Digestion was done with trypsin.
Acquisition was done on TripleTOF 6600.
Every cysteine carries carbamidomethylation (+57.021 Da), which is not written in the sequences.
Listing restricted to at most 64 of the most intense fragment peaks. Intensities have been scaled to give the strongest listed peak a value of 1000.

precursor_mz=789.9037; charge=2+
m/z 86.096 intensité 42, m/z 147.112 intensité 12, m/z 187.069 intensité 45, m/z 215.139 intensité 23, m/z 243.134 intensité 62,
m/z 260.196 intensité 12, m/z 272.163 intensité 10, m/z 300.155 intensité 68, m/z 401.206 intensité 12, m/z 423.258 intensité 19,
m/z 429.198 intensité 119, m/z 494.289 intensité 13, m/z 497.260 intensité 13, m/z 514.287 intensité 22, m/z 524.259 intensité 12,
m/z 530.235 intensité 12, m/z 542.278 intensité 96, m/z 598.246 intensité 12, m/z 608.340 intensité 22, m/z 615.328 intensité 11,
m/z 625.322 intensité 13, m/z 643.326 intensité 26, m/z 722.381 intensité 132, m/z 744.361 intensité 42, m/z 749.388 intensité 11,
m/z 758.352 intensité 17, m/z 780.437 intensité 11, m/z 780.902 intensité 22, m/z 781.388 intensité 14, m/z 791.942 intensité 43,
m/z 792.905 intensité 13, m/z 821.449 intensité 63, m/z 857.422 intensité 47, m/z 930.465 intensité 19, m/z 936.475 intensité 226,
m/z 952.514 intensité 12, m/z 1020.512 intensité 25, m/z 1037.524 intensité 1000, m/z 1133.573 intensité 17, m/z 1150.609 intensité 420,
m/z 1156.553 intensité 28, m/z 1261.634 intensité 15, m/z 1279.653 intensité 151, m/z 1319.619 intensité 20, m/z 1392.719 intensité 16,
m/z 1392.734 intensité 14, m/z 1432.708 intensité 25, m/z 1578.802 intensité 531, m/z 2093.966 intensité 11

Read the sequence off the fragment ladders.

Since the precursor at m/z 789.9037 has charge 2+, its neutral mass is 1577.793 Da.

With water plus a proton (19.018) as the starting point, the y ladder from the C-terminus reads:
y1 147.112: +128.094 = K
y2 260.196: +113.084 = L/I
y3 423.258: +163.062 = Y
y4 494.289: +71.031 = A
y5 608.340: +114.051 = N
y6 722.381: +114.041 = N
y7 821.449: +99.068 = V
y8 936.475: +115.026 = D
y9 1037.524: +101.049 = T
y10 1150.609: +113.085 = L/I
y11 1279.653: +129.044 = E
y12 1392.734: +113.081 = L/I
Spacing between the final y ion and MH+: 186.07 = possibly W, or A + D, or E + G

b series (read from the N-terminus; start 1.007, a proton):
b 187.069: +186.062 = possibly W, or A + D, or E + G
b 300.155: +113.086 = L/I
b 429.198: +129.043 = E
b 542.278: +113.080 = L/I
b 643.326: +101.048 = T
b 758.352: +115.026 = D
b 857.422: +99.070 = V
b 1156.553: +299.131 = residues not identified by this step
b 1319.619: +163.066 = Y
b 1432.708: +113.089 = L/I
Last b ion to MH+ minus water: 128.08 = K

Combined: (186.062 Da)LELTDVNNAYLK. These steps give only the mass of each gap. Any L could be I.

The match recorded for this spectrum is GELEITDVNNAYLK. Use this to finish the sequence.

186.062 Da is GE, whose residues add up to 186.064.
Whole peptide: calculated 1577.794 Da, measured 1577.793.

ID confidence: firm
Ions assigned:
ion	m/z
y9	1037.52
p	1578.80
y10	1150.61
y8	936.48
y11	1279.65
y6	722.38
b4	429.20
b5	542.28
b3	300.16
y7	821.45
internal-EL	243.13
b8	857.42
b2	187.07
imm L/I	86.10
b11	1156.55
b6	643.33
y9-NH3	1020.51
b13	1432.71
internal-IT	215.14
p-H2O^2	780.90
a5	514.29
y5	608.34
b12	1319.62
y3	423.26
y10-NH3	1133.57
b7	758.35
y11-H2O	1261.63
y12	1392.73
p-NH3^2	781.39
y4	494.29
b6-H2O	625.32
y1	147.11
y2	260.20
a3	272.16